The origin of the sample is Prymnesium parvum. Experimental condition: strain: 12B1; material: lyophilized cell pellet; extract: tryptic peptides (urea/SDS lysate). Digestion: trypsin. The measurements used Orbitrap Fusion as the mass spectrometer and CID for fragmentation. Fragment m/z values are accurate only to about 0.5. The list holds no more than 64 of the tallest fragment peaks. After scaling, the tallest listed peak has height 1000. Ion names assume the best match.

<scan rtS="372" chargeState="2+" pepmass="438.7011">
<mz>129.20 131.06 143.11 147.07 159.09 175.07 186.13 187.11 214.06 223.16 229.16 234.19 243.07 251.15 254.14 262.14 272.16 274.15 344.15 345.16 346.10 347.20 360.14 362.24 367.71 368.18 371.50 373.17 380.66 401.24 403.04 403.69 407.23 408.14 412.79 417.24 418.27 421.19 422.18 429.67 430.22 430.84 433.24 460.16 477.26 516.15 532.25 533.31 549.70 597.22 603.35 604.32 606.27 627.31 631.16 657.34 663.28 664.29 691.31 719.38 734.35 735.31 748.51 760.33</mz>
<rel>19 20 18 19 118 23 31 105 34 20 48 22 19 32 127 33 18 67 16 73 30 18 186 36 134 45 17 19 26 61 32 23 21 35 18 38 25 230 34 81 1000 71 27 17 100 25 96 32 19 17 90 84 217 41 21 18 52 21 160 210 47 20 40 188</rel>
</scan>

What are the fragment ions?
| m/z | ion |
|---|---|
| 175.07 | y1 |
| 417.24 | y4 |
| 532.25 | y5 |
| 603.35 | y6 |
| 734.35 | y7 |
| 367.71 | y7^2+ |
| 274.15 | b3 |
| 345.16 | b4 |
| 460.16 | b5 |
| 214.06 | y2-H2O |
| 627.31 | b7-H2O |
| 429.67 | precursor-H2O^2+ |
| 533.31 | y5 isotope |
| 735.31 | y7 isotope |

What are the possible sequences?
AAMADANGR (prob. 0.99)

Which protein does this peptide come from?
Aminopeptidase N (AB1Y20_008908, A0AB34K2L6), residues 462 to 470 (other genes whose proteins hold it: 1).

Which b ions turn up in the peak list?
b3, b4 and b5.

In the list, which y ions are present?
y1, y4, y5, y6 and y7.

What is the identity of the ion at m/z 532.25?
The signal at m/z 532.25 corresponds to y5, namely the last 5 residues (DANGR), charge 1+.